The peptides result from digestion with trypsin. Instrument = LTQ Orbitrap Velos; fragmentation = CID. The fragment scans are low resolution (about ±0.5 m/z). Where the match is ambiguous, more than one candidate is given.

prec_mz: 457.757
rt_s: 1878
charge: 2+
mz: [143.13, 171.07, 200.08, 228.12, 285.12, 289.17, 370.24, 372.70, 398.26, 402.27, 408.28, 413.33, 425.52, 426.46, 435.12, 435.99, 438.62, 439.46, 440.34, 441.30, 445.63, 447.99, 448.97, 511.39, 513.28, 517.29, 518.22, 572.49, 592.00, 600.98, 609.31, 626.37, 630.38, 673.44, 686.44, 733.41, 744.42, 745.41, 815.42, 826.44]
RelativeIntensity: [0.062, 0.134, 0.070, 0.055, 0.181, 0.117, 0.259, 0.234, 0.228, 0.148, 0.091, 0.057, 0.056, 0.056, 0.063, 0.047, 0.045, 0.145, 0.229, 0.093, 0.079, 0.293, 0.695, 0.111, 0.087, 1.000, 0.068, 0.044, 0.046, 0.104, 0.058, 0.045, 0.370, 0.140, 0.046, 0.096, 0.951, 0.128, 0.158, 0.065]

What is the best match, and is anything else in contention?
1. VANIDINR (prob. 99%)

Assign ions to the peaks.
mz,ion
143.13,a(2)
171.07,b(2)
285.12,b(3)
289.17,y(2)
370.24,a(4)
372.70,y(6)^2
398.26,b(4)
402.27,y(3)
408.28,y(7)^2
448.97,parent-18^2
513.28,b(5)
517.29,y(4)
518.22,y(4) isotope
609.31,b(6)-17
626.37,b(6)
630.38,y(5)
744.42,y(6)
745.41,y(6) isotope
815.42,y(7)